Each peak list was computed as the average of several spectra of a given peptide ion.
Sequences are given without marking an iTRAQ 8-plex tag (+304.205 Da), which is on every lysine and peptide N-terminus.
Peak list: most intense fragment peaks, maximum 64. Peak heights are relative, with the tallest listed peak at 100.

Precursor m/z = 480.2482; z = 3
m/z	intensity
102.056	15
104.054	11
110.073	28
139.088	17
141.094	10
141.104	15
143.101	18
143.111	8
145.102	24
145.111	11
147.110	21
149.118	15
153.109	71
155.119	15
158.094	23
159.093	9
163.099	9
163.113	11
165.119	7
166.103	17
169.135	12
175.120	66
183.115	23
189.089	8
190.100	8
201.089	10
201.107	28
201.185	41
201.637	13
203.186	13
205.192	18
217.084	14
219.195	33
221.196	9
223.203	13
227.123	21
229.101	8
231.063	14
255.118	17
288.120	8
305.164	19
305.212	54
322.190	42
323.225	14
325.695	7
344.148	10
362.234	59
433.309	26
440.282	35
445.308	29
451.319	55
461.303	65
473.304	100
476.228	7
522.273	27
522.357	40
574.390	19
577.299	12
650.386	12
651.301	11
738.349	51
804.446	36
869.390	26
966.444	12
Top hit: PAPMSEAEFR (secure, 99%)
Modified residues: only the fixed ones; Intensity explained: 32%; Source protein: Transaldolase A (talA, P0A867)
Peak labels:
102.056	15	immonium E
104.054	11	immonium M
110.073	28	none
139.088	17	none
141.094	10	none
141.104	15	none
143.101	18	none
143.111	8	none
145.102	24	none
145.111	11	none
147.110	21	none
149.118	15	none
153.109	71	none
155.119	15	none
158.094	23	y1-NH3
159.093	9	none
163.099	9	none
163.113	11	none
165.119	7	none
166.103	17	none
169.135	12	none
175.120	66	y1
183.115	23	none
189.089	8	none
190.100	8	none
201.089	10	none
201.107	28	none
201.185	41	none
201.637	13	none
203.186	13	none
205.192	18	none
217.084	14	none
219.195	33	none
221.196	9	none
223.203	13	none
227.123	21	none
229.101	8	none
231.063	14	none
255.118	17	none
288.120	8	internal SEA
305.164	19	y2-NH3
305.212	54	whole tag
322.190	42	y2
323.225	14	none
325.695	7	none
344.148	10	none
362.234	59	none
433.309	26	none
440.282	35	none
445.308	29	a2
451.319	55	none
461.303	65	none
473.304	100	b2
476.228	7	none
522.273	27	y4
522.357	40	none
574.390	19	none
577.299	12	none
650.386	12	none
651.301	11	none
738.349	51	y6
804.446	36	none
869.390	26	y7
966.444	12	y8

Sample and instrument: The material is from Escherichia coli. Fragmentation technique: HCD.